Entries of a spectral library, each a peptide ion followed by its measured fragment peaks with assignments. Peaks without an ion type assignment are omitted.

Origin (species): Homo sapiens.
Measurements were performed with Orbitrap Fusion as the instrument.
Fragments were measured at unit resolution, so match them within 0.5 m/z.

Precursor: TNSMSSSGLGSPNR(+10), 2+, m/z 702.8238
185.0	22	y1
199.1	26	b2-NH3
216.0	52	b2
285.1	33	b3-H2O
303.1	35	b3
378.2	14	y3-H2O
396.1	19	y3
416.1	10	b4-H2O
483.2	14	y4
540.2	42	y5
541.2	10	y5 M+1
653.4	45	y6
654.3	14	y6 M+1
710.3	36	y7
711.2	11	y7 M+1
797.3	39	y8
798.3	20	y8 M+1
884.4	59	y9
885.4	21	y9 M+1
971.4	100	y10
972.4	48	y10 M+1
1102.5	40	y11
1103.6	13	y11 M+1
1189.5	39	y12
1190.5	29	y12 M+1
Confidence: 99%

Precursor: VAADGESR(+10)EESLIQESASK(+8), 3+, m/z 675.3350
171.1	51	b2
242.2	41	y2 or b3
313.2	13	y3
400.2	29	y4
528.0	9	b10²⁺
529.2	21	y5
640.3	21	y6-NH3
657.3	28	y6
658.3	8	y6 M+1
741.5	22	y13²⁺
770.4	23	y7
771.4	14	y7 M+1
834.6	58	y15²⁺
883.5	8	y8
892.1	46	y16²⁺ or b17²⁺
927.6	100	y17²⁺
962.8	32	y18²⁺
970.4	8	y9
Confidence: 99%